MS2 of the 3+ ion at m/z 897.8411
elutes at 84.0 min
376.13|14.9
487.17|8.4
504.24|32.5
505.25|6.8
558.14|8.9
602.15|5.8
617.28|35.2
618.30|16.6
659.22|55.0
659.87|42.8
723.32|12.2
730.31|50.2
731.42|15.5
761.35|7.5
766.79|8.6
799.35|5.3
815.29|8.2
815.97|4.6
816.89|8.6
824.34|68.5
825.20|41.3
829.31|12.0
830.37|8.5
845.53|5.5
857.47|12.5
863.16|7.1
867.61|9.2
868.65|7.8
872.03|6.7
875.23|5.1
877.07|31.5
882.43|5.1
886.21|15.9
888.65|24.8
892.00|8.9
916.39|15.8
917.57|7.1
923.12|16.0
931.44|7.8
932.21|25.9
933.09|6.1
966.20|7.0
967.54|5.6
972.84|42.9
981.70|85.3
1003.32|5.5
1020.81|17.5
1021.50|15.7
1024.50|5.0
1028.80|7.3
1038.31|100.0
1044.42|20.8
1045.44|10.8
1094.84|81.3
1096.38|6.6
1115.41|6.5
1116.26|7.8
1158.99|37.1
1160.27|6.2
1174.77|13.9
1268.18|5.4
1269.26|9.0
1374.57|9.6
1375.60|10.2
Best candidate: [TMT6plex]-DRFIQLLSDQSDQSVLIQK[TMT6plex]
How sure: almost certain
Molecular formula: C113[13C]8H201N29[15N]2O37; Observed mass: 2690.501 Da; Stretches of unproven order: D1-I4, Q5-L6, S8-D9
Assignments:
* 1038.31 = b16++
* 981.70 = b15++
* 1094.84 = b17++
* 824.34 = b12++
* 659.22 = b9++
* 730.31 = y4
* 972.84 = b15-H2O++ or b15-NH3++
* 1158.99 = b18++
* 617.28 = y3
* 504.24 = y2
* 932.21 = b14++
* 888.65 = b13++
* 1044.42 = y7
* 618.30 = y3 iso1
* 916.39 = y6
* 731.42 = y4 iso1
* 376.13 = y1
* 723.32 = b10++
* 829.31 = y5
* 1045.44 = y7 iso1
* 1375.60 = y10 iso1
* 1374.57 = y10
* 558.14 = b7++
* 892.00 = precursor-H2O+++
* 766.79 = b11++
* 487.17 = y2-NH3
* 815.29 = b12-H2O++
* 761.35 = b4
* 917.57 = y6 iso1
* 505.25 = y2 iso1
* 1115.41 = b7
* 845.53 = y13++

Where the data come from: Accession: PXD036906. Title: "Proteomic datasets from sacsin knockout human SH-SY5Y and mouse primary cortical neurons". The sample was sourced from Mus musculus. Cleaved with trypsin. Precursor fragmentation: CID. Expect fragment mass errors of up to 0.5 m/z.